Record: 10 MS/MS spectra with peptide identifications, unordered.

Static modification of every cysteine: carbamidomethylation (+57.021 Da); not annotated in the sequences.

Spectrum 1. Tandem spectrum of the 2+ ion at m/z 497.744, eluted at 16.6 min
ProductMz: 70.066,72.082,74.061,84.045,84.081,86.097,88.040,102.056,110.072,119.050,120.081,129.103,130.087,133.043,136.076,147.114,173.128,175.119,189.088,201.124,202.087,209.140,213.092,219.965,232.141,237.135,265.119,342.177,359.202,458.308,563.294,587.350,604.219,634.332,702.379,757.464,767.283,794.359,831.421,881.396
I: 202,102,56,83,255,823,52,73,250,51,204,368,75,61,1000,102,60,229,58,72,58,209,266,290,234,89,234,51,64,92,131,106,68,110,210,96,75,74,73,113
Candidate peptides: {"ISCAGFPSR": 0.99}
Mods: only the fixed ones
Monoisotopic mass: 993.4702 Da
Bond coverage: 6 of 8
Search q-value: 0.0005
Peak identities:
175.119,y1
359.202,y3
563.294,y5
634.332,y6
794.359,y7
881.396,y8
201.124,b2
342.177,y3-NH3
173.128,a2
70.066,P immonium
86.097,L/I immonium
120.081,F immonium
133.043,C(cam) immonium

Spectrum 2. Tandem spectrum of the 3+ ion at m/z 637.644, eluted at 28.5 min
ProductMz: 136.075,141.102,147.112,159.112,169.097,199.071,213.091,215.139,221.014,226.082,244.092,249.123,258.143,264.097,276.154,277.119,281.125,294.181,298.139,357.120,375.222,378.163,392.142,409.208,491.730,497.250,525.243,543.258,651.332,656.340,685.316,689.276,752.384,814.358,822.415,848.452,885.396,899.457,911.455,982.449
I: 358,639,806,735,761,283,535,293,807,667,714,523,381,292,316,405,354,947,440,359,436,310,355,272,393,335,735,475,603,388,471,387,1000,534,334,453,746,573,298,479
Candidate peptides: {"EIYHITTAPAEFEDFK": 0.99}
Mods: none
Monoisotopic mass: 1909.9098 Da
Bond coverage: 9 of 15
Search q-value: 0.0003
Organism: Saccharomyces cerevisiae
Peak identities:
147.112,y1
294.181,y2
409.208,y3
685.316,y5
814.358,y6
885.396,y7
982.449,y8
491.730,y8(2+)
543.258,b4
656.340,b5
525.243,b4-H2O
911.455,b8-H2O
215.139,a2
298.139,internal-PAE
392.142,internal-FED
689.276,internal-PAEFED
136.075,Y immonium

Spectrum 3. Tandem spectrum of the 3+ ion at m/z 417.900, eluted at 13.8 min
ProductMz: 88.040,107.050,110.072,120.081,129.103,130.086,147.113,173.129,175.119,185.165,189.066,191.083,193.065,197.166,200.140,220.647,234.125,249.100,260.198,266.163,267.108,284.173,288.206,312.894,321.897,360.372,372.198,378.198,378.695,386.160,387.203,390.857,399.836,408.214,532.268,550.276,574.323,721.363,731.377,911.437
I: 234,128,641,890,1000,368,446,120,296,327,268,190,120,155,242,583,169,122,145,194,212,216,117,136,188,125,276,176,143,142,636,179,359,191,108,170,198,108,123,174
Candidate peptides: {"KLVDFVHEHK": 0.90}
Mods: none
Monoisotopic mass: 1250.6772 Da
Bond coverage: 4 of 9
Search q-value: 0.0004
Organism: Saccharomyces cerevisiae
Peak identities:
147.113,y1
284.173,y2
550.276,y4
911.437,y7
129.103,y1-H2O
130.086,y1-NH3
266.163,y2-H2O
532.268,y4-H2O
88.040,D immonium
110.072,H immonium
120.081,F immonium

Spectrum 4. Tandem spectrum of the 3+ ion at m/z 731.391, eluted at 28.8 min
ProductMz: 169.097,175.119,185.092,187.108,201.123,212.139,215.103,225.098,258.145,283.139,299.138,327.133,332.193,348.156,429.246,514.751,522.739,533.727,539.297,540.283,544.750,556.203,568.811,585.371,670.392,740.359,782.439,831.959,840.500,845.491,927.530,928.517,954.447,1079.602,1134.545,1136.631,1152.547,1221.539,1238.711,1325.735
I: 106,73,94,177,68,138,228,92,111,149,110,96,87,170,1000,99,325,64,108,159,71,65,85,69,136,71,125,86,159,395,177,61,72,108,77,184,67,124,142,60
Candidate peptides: {"VDLDSTVHSPTISGLLQPGQK": 0.99}
Mods: none
Monoisotopic mass: 2191.1485 Da
Bond coverage: 10 of 20
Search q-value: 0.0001
Organism: Saccharomyces cerevisiae
Peak identities:
332.193,y3
429.246,y4
670.392,y6
840.500,y8
927.530,y9
1238.711,y12
1325.735,y13
831.959,y16(2+)
215.103,b2
954.447,b9
1152.547,b11
258.145,y2-NH3
540.283,y5-NH3
1134.545,b11-H2O
187.108,a2
185.092,internal-SP
201.123,internal-TV
225.098,internal-HS
283.139,internal-QPG

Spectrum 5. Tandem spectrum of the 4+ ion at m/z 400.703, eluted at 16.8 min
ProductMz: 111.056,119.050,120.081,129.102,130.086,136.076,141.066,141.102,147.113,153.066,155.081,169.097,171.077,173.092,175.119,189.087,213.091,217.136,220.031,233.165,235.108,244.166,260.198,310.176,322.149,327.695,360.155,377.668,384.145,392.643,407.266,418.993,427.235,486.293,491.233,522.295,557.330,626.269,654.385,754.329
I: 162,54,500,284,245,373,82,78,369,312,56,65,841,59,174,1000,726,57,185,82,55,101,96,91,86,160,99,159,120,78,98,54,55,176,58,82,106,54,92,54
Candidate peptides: {"YSHTHQLNPDFIK": 0.99}
Mods: none
Monoisotopic mass: 1598.7841 Da
Bond coverage: 7 of 12
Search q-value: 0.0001
Organism: Saccharomyces cerevisiae
Peak identities:
147.113,y1
260.198,y2
407.266,y3
522.295,y4
310.176,y5(2+)
626.269,b5
754.329,b6
377.668,b6(2+)
491.233,b8(2+)
129.102,y1-H2O
130.086,y1-NH3
360.155,internal-PDF
120.081,F immonium
136.076,Y immonium

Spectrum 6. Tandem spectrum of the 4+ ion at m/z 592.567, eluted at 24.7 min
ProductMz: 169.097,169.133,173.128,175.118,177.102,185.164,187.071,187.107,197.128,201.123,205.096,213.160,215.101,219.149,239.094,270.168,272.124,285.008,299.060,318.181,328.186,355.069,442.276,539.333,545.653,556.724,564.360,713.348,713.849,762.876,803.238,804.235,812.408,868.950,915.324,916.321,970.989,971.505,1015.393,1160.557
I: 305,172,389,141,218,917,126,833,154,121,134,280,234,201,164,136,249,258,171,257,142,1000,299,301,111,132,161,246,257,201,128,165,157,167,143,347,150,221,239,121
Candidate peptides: {"LVDVGFLVVHQTHDKEQQFK": 0.90}
Mods: none
Monoisotopic mass: 2366.2383 Da
Bond coverage: 8 of 19
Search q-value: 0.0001
Organism: Saccharomyces cerevisiae
Peak identities:
1160.557,y9
713.348,y11(2+)
762.876,y12(2+)
812.408,y13(2+)
868.950,y14(2+)
970.989,y16(2+)
213.160,b2
328.186,b3
185.164,a2
272.124,internal-DVG
318.181,internal-GFL
713.849,y11(2+) M+1

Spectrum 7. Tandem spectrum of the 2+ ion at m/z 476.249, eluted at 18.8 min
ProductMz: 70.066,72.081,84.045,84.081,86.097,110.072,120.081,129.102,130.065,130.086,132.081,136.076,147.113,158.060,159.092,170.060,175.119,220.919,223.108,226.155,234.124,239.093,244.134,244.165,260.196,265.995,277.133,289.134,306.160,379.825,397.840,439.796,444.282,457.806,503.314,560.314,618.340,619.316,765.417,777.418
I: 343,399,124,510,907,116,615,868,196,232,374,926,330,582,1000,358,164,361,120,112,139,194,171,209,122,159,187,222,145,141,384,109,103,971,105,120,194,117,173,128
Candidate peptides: {"WFDDKIK": 0.99}
Mods: none
Monoisotopic mass: 950.4862 Da
Bond coverage: 5 of 6
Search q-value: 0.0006
Organism: Saccharomyces cerevisiae
Peak identities:
147.113,y1
260.196,y2
503.314,y4
618.340,y5
765.417,y6
129.102,y1-H2O
130.086,y1-NH3
306.160,a2
84.081,K-NH3 immonium
86.097,L/I immonium
120.081,F immonium
159.092,W immonium

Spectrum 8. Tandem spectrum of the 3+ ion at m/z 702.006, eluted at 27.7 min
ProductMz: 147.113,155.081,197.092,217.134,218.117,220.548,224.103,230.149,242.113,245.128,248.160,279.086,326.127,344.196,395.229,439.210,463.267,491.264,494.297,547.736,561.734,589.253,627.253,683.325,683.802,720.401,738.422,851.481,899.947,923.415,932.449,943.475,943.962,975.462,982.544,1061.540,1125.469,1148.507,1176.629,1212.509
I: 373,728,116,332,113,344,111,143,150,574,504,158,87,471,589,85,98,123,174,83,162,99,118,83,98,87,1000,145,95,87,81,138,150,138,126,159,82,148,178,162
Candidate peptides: {"GPSSDSM[+15.9949]HLGHMIPFVFTK": 0.98}
Mods: oxidation on M7
Monoisotopic mass: 2102.9918 Da
Bond coverage: 10 of 18
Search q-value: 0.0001
Organism: Saccharomyces cerevisiae
Peak identities:
147.113,y1
248.160,y2
395.229,y3
494.297,y4
738.422,y6
982.544,y8
1176.629,y10
975.462,y17(2+)
155.081,b2
242.113,b3
561.734,b11(2+)
627.253,b12(2+)
683.802,b13(2+)
230.149,y2-H2O
720.401,y6-H2O
224.103,b3-H2O
217.134,internal-PF-CO
245.128,internal-PF
326.127,internal-GHM
344.196,internal-PFV
439.210,internal-LGHM
491.264,internal-PFVF

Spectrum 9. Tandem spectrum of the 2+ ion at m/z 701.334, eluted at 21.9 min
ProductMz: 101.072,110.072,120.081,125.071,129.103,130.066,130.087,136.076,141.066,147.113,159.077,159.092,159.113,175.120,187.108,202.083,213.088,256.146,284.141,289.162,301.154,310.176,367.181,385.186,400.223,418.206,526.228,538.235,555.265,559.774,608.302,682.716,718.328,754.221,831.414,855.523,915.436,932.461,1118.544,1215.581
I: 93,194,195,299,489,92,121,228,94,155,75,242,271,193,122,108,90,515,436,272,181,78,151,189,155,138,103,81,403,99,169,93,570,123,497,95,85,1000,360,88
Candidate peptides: {"ADPWTLYHENR": 0.99}
Mods: none
Monoisotopic mass: 1400.6473 Da
Bond coverage: 9 of 10
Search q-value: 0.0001
Organism: Saccharomyces cerevisiae
Peak identities:
175.120,y1
289.162,y2
418.206,y3
555.265,y4
718.328,y5
831.414,y6
932.461,y7
1118.544,y8
559.774,y8(2+)
608.302,y9(2+)
538.235,y4-NH3
915.436,y7-NH3
159.077,a2
213.088,internal-DP
256.146,internal-PW-CO
284.141,internal-PW
385.186,internal-PWT
110.072,H immonium
136.076,Y immonium
159.092,W immonium

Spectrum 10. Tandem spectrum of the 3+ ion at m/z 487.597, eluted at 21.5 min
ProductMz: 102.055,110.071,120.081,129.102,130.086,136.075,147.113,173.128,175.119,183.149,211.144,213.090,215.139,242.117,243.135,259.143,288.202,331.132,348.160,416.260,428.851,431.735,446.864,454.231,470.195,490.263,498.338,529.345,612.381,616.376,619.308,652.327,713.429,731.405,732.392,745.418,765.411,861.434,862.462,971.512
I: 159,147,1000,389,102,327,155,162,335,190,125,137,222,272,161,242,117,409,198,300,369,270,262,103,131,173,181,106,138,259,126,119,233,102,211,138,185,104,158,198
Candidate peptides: {"FDKVPEESIQLR": 0.99}
Mods: none
Monoisotopic mass: 1459.7671 Da
Bond coverage: 7 of 11
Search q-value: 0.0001
Organism: Saccharomyces cerevisiae
Peak identities:
175.119,y1
288.202,y2
416.260,y3
529.345,y4
616.376,y5
745.418,y6
971.512,y8
490.263,b4
102.055,E immonium
120.081,F immonium

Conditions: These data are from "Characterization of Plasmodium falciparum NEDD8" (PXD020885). Sample origin: Saccharomyces cerevisiae. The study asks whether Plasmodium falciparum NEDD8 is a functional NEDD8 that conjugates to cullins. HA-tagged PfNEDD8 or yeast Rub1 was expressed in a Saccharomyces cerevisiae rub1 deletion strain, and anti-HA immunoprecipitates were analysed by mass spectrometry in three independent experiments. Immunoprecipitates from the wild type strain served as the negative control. Experimental condition: strain: BY4741; material: anti-HA immunoprecipitate of cell lysate; genotype: wild type; treatment: anti-HA immunoprecipitation; medium: YPD; extract: in-gel tryptic digest. For digestion, trypsin was used. Which instrument and fragmentation? Q Exactive HF and HCD.